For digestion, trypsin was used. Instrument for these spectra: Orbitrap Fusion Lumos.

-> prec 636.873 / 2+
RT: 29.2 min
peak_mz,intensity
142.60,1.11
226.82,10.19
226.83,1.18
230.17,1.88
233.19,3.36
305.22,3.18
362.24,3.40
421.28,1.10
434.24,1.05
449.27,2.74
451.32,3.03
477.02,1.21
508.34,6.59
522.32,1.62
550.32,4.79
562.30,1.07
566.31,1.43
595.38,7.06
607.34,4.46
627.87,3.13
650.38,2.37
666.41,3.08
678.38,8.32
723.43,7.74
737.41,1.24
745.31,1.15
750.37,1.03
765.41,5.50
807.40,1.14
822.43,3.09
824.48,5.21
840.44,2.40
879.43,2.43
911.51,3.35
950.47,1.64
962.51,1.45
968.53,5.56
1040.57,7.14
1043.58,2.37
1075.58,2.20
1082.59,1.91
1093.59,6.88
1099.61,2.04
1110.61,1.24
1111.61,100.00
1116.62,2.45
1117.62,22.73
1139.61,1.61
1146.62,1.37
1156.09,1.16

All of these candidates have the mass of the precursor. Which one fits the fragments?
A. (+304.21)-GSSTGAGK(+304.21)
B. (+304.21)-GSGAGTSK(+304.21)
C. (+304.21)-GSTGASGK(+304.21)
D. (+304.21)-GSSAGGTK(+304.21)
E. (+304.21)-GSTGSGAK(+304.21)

C. Compare the matched b and y ions: 8 for A, 6 for B, 14 for C, 8 for D and 10 for E.

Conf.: very strong
Explained peaks: {"451.32": "y1", "508.34": "y2", "595.38": "y3", "666.41": "y4", "723.43": "y5", "824.48": "y6", "911.51": "y7", "362.24": "b1", "449.27": "b2", "550.32": "b3", "607.34": "b4", "678.38": "b5", "765.41": "b6", "822.43": "b7", "421.28": "a2", "522.32": "a3", "650.38": "a5", "737.41": "a6", "627.87": "prec-18^2", "305.22": "cleaved tag"}